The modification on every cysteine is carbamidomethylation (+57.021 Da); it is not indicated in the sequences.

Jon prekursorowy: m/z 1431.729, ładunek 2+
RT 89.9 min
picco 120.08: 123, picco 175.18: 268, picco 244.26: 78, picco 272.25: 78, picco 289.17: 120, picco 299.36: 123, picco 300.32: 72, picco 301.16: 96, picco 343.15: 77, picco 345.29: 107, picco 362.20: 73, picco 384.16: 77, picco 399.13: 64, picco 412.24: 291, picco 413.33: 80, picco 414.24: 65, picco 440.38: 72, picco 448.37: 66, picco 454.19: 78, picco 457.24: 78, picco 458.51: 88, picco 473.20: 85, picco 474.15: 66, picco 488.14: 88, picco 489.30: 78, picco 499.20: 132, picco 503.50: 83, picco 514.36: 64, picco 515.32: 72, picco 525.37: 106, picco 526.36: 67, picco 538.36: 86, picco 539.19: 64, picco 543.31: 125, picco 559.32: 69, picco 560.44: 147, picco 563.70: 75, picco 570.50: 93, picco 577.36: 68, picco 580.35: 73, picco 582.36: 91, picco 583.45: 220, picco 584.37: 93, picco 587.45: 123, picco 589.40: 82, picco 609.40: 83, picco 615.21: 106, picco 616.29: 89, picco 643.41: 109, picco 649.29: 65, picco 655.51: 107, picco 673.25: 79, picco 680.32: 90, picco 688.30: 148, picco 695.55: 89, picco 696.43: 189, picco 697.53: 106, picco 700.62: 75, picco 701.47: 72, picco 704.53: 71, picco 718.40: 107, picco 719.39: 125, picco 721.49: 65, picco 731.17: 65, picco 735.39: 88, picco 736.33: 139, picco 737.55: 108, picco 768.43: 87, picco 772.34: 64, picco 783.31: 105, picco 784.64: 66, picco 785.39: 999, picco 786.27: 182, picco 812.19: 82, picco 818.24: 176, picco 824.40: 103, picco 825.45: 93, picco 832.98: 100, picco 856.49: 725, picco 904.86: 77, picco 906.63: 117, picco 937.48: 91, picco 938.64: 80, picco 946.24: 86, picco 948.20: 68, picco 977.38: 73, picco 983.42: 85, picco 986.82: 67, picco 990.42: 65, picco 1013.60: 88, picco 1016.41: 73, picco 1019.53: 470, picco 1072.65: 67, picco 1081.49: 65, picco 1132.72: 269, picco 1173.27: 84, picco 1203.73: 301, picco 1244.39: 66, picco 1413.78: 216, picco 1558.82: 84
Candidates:
1. IENTFLTEEQVNQLALYAPQATVNR (0.65)
2. IENTFLTDEQINQLALYAPQATVNR (0.30)
The evidence is split between these peptides.
Precursor neutral mass: 2861.443 Da
Peak labels for the leading candidate: [(120.08, "imm. F"), (175.18, "y1"), (272.25, "y2-NH3"), (289.17, "y2"), (440.38, "b4-H2O"), (543.31, "y5-NH3"), (560.44, "y5"), (577.36, "a5"), (587.45, "b5-H2O"), (688.30, "y6"), (718.40, "b6"), (768.43, "y7-NH3"), (785.39, "y7"), (786.27, "y7 iso1"), (856.49, "y8"), (1019.53, "y9"), (1132.72, "y10"), (1203.73, "y11"), (1558.82, "y14")]

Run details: Sample species: Salmonella phage SPN3US. Sample details: material: cells; medium: M9CA medium with glucose. The protein sample was treated with trypsin for digestion. Data were collected on Orbitrap Fusion Lumos. Fragments were measured at unit resolution, so match them within 0.5 m/z.